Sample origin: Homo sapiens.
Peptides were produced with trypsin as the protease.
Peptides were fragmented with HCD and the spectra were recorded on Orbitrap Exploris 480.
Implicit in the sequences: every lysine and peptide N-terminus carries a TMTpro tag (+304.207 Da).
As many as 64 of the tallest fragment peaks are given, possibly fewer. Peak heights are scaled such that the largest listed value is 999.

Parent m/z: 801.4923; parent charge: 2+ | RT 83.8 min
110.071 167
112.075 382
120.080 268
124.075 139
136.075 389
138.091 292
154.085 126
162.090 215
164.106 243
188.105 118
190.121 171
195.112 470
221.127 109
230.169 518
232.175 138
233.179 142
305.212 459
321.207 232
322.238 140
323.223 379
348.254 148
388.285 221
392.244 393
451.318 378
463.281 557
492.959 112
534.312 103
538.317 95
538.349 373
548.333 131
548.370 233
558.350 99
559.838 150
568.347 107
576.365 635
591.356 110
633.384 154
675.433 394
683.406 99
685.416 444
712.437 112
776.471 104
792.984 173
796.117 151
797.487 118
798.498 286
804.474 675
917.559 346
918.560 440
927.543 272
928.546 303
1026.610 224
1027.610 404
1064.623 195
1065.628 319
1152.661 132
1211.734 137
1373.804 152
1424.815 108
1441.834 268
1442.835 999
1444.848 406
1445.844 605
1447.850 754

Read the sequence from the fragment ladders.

The neutral mass is 1600.970 Da for the 2+ precursor at m/z 801.4923.

With water plus a proton (19.018) as the starting point, the y ladder from the C-terminus reads:
y1 451.318: +432.300 = K(+304.21)
y2 538.349: +87.031 = S
y3 685.416: +147.067 = F
y4 798.498: +113.082 = L/I
y5 927.543: +129.045 = E
y6 1026.610: +99.067 = V
What is left from the last y ion to MH+: 575.37 = an open gap

Stepping through the b ions from the N-terminus, beginning from a proton (1.007):
b1 392.244: +391.237 = S with the terminal +304.21
b2 463.281: +71.037 = A
b3 576.365: +113.084 = L/I
b4 675.433: +99.068 = V
b5 804.474: +129.041 = E
b6 917.559: +113.085 = L/I
b7 1064.623: +147.064 = F
Remaining mass between the last b ion and MH+ - H2O: 519.34 = perhaps K(+304.21) + S (order unknown)

The peptide assignment is SAIVEIFSK, for which the calculated mass is 1600.969 Da. The mass differences alone cannot distinguish L from I.

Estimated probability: 0.99
Labelled peaks:
120.080 imm. F
305.212 cleaved tag
392.244 b1
451.318 y1
463.281 b2
538.349 y2
548.370 a3
558.350 b3-H2O
576.365 b3
675.433 b4
685.416 y3
798.498 y4
804.474 b5
917.559 b6
927.543 y5
928.546 y5 isotope
1026.610 y6
1064.623 b7